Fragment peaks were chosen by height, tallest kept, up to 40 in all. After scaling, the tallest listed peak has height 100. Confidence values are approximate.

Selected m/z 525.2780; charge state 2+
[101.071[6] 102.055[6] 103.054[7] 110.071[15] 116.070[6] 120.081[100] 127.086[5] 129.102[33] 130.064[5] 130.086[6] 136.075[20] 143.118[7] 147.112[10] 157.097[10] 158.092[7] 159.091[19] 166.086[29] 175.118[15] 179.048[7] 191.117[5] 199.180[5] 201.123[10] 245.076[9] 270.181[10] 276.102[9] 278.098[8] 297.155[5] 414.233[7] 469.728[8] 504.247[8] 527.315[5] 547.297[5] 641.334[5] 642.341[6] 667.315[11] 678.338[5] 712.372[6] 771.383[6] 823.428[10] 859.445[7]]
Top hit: DKAVIDEIF 99%
Molecular formula: C48H76N10O16
Theoretical neutral mass: 1048.5441 Da
Precursor mass error: -2.5 ppm
Share of listed intensity explained: 35%
Cleavages seen: 5 of 8
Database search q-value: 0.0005
Protein match: Protein S100-A12 (S100A12, P80511)
Position in protein: 50-58
Organism: Homo sapiens
Precursor neutral mass: 1048.541 Da
Specificity: one end was not made by the enzyme
Order taken from the database: D1-V4
Peak assignments: {"120.081": "imm. F", "166.086": "y1", "414.233": "b4", "642.341": "b6", "102.055": "imm. E", "771.383": "b7", "297.155": "b3-H2O", "527.315": "b5"}

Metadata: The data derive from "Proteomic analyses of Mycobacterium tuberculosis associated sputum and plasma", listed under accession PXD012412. Organisms in this study: Mycobacterium tuberculosis and Homo sapiens. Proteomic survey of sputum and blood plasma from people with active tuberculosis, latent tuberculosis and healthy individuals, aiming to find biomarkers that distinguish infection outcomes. Proteins digested by filter-aided sample preparation (FASP) with trypsin; shotgun LC-MS/MS on an Ultimate 3000 nano-LC coupled to a Q Exactive mass spectrometer, data-dependent acquisition. The sample: extract: FASP tryptic digest. The protease used was trypsin. The measurements used Q Exactive as the mass spectrometer and HCD for fragmentation.